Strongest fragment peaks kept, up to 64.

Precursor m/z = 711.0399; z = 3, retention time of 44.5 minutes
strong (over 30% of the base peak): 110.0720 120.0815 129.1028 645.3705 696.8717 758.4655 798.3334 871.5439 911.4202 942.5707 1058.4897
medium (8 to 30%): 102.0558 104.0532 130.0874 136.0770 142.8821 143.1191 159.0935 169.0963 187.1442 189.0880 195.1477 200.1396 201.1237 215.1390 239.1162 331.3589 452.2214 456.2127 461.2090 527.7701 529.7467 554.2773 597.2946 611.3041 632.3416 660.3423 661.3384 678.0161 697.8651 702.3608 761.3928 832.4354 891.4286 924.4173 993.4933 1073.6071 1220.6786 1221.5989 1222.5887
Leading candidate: HTDVDTELFMALLGDRLGK (confidence 90%)
Calculated monoisotopic mass: 2130.0779 Da
Error: +9.3 ppm
Matched intensity: 57%
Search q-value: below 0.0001
Observed mass: 2130.098 Da
Fragment ions: 102.0558 (Imm-E), 104.0532 (Imm-M), 110.0720 (Imm-H), 120.0815 (Imm-F), 129.1028 (y1-H2O), 130.0874 (y1-NH3), 239.1162 (b2), 456.2127 (b8^2), 529.7467 (b9^2), 645.3705 (y6), 758.4655 (y7), 798.3334 (b7), 871.5439 (y8), 911.4202 (b8), 942.5707 (y9), 1058.4897 (b9), 1220.6786 (y11)

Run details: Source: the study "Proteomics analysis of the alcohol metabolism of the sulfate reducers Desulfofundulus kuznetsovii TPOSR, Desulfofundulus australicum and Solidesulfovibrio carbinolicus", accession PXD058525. Proteolysis: trypsin. Acquisition details: instrument Orbitrap Exploris 480, fragmentation HCD.